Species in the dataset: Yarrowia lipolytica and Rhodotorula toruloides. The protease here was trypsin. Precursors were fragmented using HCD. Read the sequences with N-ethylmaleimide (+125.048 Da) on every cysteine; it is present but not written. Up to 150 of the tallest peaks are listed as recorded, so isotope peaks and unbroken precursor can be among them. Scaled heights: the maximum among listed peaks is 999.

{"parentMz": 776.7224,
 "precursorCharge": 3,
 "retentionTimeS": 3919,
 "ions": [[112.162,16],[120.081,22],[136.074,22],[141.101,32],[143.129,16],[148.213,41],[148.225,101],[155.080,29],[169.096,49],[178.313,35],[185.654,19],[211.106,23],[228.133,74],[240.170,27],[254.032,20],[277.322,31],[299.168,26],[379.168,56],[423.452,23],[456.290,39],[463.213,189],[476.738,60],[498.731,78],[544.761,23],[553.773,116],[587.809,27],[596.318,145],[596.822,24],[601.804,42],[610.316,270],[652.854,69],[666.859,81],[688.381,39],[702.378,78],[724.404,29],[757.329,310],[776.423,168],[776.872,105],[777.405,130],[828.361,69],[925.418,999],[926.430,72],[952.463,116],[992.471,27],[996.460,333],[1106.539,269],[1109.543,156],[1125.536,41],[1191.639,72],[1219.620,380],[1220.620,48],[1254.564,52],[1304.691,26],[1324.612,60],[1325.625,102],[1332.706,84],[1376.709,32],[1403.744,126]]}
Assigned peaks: 757.329 y7, 379.168 y7^2+, 828.361 y8, 925.418 y9, 463.213 y9^2+, 996.460 y10, 498.731 y10^2+, 1109.543 y11, 1376.709 y14, 456.290 b4, 724.404 b7, 952.463 b8, 476.738 b8^2+, 1106.539 b10, 553.773 b10^2+, 1219.620 b11, 610.316 b11^2+, 1332.706 b12, 666.859 b12^2+, 1403.744 b13, 702.378 b13^2+, 544.761 b10-18^2+, 601.804 b11-17^2+, 141.101 AP-28 internal, 155.080 GP internal, 169.096 AP internal, 1220.620 b11 isotope
Possible sequences:
* SRLVGPNCPGIIAPAPNGGGCK, probability 90%
PTMs: only the fixed ones
Monoisotopic mass: 2327.1515 Da
Precursor error: -2.6 ppm
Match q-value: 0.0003
Order not fixed by the main ion series: S1-V4, G5-N7, P9-G10, P16-K22